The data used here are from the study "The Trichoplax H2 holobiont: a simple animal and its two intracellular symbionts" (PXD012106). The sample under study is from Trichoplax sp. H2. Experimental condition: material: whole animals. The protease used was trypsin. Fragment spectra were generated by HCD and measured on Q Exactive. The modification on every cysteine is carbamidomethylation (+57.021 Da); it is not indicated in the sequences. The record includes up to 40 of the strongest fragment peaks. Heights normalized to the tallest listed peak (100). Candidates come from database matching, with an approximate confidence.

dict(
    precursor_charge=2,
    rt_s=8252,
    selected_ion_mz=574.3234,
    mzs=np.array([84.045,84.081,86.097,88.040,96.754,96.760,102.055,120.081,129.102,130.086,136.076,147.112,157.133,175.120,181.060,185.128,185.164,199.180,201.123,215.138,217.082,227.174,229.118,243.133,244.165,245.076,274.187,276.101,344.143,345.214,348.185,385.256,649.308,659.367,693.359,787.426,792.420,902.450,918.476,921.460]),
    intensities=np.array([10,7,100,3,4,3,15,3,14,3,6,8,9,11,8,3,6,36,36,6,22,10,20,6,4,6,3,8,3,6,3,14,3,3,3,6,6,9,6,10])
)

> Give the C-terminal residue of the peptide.
Lysine, symbol K.

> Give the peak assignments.
147.112 (y1); 244.165 (y2); 345.214 (y3); 693.359 (y6); 792.420 (y7); 921.460 (y8); 227.174 (b2); 129.102 (y1-18); 130.086 (y1-17); 199.180 (a2); 201.123 (int. EV-28); 215.138 (int. LE-28); 229.118 (int. EV); 243.133 (int. LE); 84.045 (Imm-E-18); 84.081 (Imm-K-17); 86.097 (Imm-L/I); 102.055 (Imm-E); 136.076 (Imm-Y)

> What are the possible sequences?
ILEVNYATPK (99%)

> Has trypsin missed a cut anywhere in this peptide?
No.

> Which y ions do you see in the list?
y1, y2, y3, y6, y7 and y8.

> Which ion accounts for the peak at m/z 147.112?
Peak at m/z 147.112, assigned y1: the last residue (K), charge 1+.

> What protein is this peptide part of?
RRM domain-containing protein (TRIADDRAFT_53710, B3RPY3, Trichoplax adhaerens), residues 197 to 206.